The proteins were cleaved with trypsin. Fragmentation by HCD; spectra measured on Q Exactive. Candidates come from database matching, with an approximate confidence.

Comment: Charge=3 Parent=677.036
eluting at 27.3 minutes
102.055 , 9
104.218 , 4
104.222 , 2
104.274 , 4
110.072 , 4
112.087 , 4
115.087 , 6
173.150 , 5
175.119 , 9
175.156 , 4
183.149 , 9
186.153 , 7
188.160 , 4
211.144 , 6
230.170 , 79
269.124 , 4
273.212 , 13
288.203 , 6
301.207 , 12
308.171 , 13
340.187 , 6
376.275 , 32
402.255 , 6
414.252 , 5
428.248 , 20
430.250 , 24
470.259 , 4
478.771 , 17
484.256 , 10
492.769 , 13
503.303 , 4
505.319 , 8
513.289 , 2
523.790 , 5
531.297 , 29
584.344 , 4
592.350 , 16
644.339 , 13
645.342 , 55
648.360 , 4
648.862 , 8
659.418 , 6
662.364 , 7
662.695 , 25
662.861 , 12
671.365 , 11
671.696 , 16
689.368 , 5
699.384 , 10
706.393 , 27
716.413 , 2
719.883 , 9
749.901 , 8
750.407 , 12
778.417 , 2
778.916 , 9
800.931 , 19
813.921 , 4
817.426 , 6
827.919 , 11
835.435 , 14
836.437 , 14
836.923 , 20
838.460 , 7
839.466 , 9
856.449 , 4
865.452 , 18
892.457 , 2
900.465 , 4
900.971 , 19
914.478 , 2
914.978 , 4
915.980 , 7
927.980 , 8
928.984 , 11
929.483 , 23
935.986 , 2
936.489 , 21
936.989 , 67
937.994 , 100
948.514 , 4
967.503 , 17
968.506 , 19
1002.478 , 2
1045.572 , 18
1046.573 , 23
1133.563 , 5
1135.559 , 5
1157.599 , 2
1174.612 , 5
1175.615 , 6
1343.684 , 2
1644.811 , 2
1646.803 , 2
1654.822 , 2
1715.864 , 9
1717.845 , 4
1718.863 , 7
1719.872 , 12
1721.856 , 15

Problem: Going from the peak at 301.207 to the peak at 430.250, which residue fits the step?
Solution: The residue mass of glutamate (E) is 129.043, which matches the gap of 129.043.

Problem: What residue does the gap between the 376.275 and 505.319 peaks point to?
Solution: The observed gap, 129.044, agrees with the residue mass of glutamate (E), 129.043.

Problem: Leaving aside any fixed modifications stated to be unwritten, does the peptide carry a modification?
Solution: Reportable modification: yes; a TMT 6/10/11-plex tag on the N-terminus and a TMT 6/10/11-plex tag on K14.

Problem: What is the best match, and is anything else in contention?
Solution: [TMT6plex]-AETPAREPLENSEK[TMT6plex] [99%]

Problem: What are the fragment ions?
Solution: Imm-E at 102.055; Imm-R-NH3 at 112.087; tag ion at 230.170; a1 at 273.212; b1 at 301.207; internal EPL at 340.187; y1 at 376.275; a2 at 402.255; b6++ at 428.248; b2 at 430.250; b7-NH3++ at 484.256; b7++ at 492.769; a3 at 503.303; y2 at 505.319; b3-H2O at 513.289; b3 at 531.297; y3 at 592.350; b10++ at 662.364; precursor-NH3+++ at 671.365; precursor-NH3+++ isotope at 671.696; y4-NH3 at 689.368; b5 at 699.384; y4 at 706.393; y11++ at 749.901; y11++ isotope at 750.407; y5-H2O at 817.426; y5 at 835.435; y5 isotope at 836.437; b6-NH3 at 838.460; y6 at 948.514; b7-NH3 at 967.503; b7-NH3 isotope at 968.506; y7 at 1045.572; y7 isotope at 1046.573; y8 at 1174.612; y8 isotope at 1175.615